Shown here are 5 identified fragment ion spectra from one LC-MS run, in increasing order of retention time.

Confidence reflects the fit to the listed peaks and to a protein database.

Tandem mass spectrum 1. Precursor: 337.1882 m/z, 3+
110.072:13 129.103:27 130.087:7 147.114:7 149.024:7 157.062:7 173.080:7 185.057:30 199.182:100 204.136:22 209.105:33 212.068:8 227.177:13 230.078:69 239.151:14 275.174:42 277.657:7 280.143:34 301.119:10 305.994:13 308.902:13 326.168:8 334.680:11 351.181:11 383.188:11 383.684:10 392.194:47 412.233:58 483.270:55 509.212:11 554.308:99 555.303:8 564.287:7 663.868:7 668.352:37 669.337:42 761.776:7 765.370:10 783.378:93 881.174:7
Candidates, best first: {"LLN[Deamidated]NAAHAGK": 0.85, "LLNN[Deamidated]AAHAGK": 0.15}
The site of the modification is ambiguous.
Explained peaks (top candidate):
110.072 13 immonium H
129.103 27 y1-H2O
130.087 7 y1-NH3
147.114 7 y1
149.024 7 unassigned
157.062 7 unassigned
173.080 7 unassigned
185.057 30 unassigned
199.182 100 a2
204.136 22 y2
209.105 33 AH internal
212.068 8 unassigned
227.177 13 b2
230.078 69 N[Deamidated]N internal
239.151 14 unassigned
275.174 42 y3
277.657 7 y6^2
280.143 34 AAH internal
301.119 10 N[Deamidated]NA internal
305.994 13 unassigned
308.902 13 unassigned
326.168 8 y7-NH3^2
334.680 11 y7^2
351.181 11 AAHA internal
383.188 11 unassigned
383.684 10 y8-NH3^2
392.194 47 y8^2
412.233 58 y4
483.270 55 y5
509.212 11 unassigned
554.308 99 y6
555.303 8 unassigned
564.287 7 unassigned
663.868 7 unassigned
668.352 37 y7
669.337 42 unassigned
761.776 7 unassigned
765.370 10 unassigned
783.378 93 y8
881.174 7 unassigned

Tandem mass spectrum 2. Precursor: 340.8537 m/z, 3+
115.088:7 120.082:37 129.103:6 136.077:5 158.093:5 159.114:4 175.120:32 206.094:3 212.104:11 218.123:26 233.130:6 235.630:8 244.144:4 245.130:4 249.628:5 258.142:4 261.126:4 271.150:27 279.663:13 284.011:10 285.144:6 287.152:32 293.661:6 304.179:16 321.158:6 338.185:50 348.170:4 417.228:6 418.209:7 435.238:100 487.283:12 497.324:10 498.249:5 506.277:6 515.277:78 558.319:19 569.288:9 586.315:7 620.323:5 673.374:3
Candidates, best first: {"FRPNAPYR": 0.99}
Explained peaks:
115.088 7 unassigned
120.082 37 immonium F
129.103 6 unassigned
136.077 5 immonium Y
158.093 5 y1-NH3
159.114 4 unassigned
175.120 32 y1
206.094 3 unassigned
212.104 11 PN internal
218.123 26 y3^2
233.130 6 PY-CO internal
235.630 8 unassigned
244.144 4 unassigned
245.130 4 y4-NH3^2
249.628 5 b4-NH3^2
258.142 4 b4^2
261.126 4 PY internal
271.150 27 unassigned
279.663 13 unassigned
284.011 10 unassigned
285.144 6 b5-NH3^2
287.152 32 b2-NH3
293.661 6 b5^2
304.179 16 b2
321.158 6 y2-NH3
338.185 50 y2
348.170 4 unassigned
417.228 6 y3-H2O
418.209 7 y3-NH3
435.238 100 y3
487.283 12 a4
497.324 10 unassigned
498.249 5 b4-NH3
506.277 6 y4
515.277 78 b4
558.319 19 a5
569.288 9 b5-NH3
586.315 7 b5
620.323 5 y5
673.374 3 unassigned

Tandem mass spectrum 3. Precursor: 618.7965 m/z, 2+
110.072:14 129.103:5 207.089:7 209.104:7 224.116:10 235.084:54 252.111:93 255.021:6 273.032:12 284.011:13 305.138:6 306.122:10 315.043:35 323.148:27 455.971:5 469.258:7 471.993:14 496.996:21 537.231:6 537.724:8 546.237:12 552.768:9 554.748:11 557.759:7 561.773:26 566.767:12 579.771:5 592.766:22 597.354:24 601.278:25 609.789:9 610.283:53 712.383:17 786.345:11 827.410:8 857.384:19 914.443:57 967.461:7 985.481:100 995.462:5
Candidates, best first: {"NHASDDFFRK": 0.99}
Explained peaks:
110.072 14 immonium H
129.103 5 y1-H2O
207.089 7 unassigned
209.104 7 HA internal
224.116 10 a2
235.084 54 b2-NH3
252.111 93 b2
255.021 6 unassigned
273.032 12 unassigned
284.011 13 unassigned
305.138 6 b3-H2O
306.122 10 b3-NH3
315.043 35 unassigned
323.148 27 b3
455.971 5 unassigned
469.258 7 unassigned
471.993 14 unassigned
496.996 21 unassigned
537.231 6 b9-NH3^2
537.724 8 unassigned
546.237 12 unassigned
552.768 9 y9-H2O^2
554.748 11 unassigned
557.759 7 unassigned
561.773 26 y9^2
566.767 12 unassigned
579.771 5 unassigned
592.766 22 unassigned
597.354 24 y4
601.278 25 unassigned
609.789 9 p-H2O^2
610.283 53 p-NH3^2
712.383 17 y5
786.345 11 unassigned
827.410 8 y6
857.384 19 unassigned
914.443 57 y7
967.461 7 y8-H2O
985.481 100 y8
995.462 5 unassigned

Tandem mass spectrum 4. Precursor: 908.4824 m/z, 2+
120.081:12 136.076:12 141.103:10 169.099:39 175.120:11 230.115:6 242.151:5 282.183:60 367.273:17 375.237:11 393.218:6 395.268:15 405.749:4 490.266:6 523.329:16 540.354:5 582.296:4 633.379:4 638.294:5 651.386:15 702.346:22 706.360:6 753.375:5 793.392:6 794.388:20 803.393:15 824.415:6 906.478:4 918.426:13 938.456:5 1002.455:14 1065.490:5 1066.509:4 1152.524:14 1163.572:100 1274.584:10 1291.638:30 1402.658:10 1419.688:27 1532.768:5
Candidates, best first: {"[Acetyl]-KLIQQPQNASMFVNR": 0.90}
Explained peaks:
120.081 12 immonium F
136.076 12 unassigned
141.103 10 unassigned
169.099 39 unassigned
175.120 11 y1
230.115 6 unassigned
242.151 5 IQ internal
282.183 60 unassigned
367.273 17 unassigned
375.237 11 unassigned
393.218 6 unassigned
395.268 15 unassigned
405.749 4 unassigned
490.266 6 unassigned
523.329 16 unassigned
540.354 5 unassigned
582.296 4 y10^2
633.379 4 unassigned
638.294 5 unassigned
651.386 15 unassigned
702.346 22 unassigned
706.360 6 b12-NH3^2
753.375 5 y6
793.392 6 unassigned
794.388 20 unassigned
803.393 15 unassigned
824.415 6 y7
906.478 4 unassigned
918.426 13 unassigned
938.456 5 y8
1002.455 14 unassigned
1065.490 5 unassigned
1066.509 4 y9
1152.524 14 unassigned
1163.572 100 y10
1274.584 10 y11-NH3
1291.638 30 y11
1402.658 10 y12-NH3
1419.688 27 y12
1532.768 5 y13

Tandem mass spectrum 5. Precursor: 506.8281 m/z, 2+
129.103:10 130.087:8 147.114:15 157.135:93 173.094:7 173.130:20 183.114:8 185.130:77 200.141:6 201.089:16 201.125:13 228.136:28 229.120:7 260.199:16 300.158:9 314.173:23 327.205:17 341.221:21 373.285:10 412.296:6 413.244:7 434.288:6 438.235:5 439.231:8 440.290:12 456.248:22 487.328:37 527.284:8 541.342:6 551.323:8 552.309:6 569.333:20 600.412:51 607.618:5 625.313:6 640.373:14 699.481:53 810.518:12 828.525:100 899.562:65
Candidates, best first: {"LAEVINIIK": 0.99}
Explained peaks:
129.103 10 y1-H2O
130.087 8 y1-NH3
147.114 15 y1
157.135 93 a2
173.094 7 AE-CO internal
173.130 20 unassigned
183.114 8 unassigned
185.130 77 b2
200.141 6 IN-CO internal
201.089 16 AE internal
201.125 13 EV-CO internal
228.136 28 IN internal
229.120 7 EV internal
260.199 16 y2
300.158 9 AEV internal
314.173 23 b3
327.205 17 VIN internal
341.221 21 INI internal
373.285 10 y3
412.296 6 unassigned
413.244 7 b4
434.288 6 unassigned
438.235 5 unassigned
439.231 8 unassigned
440.290 12 VINI internal
456.248 22 EVIN internal
487.328 37 y4
527.284 8 unassigned
541.342 6 unassigned
551.323 8 unassigned
552.309 6 unassigned
569.333 20 unassigned
600.412 51 y5
607.618 5 unassigned
625.313 6 unassigned
640.373 14 b6
699.481 53 y6
810.518 12 y7-H2O
828.525 100 y7
899.562 65 y8

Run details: The sample under study is from Homo sapiens. Precursor fragmentation: HCD.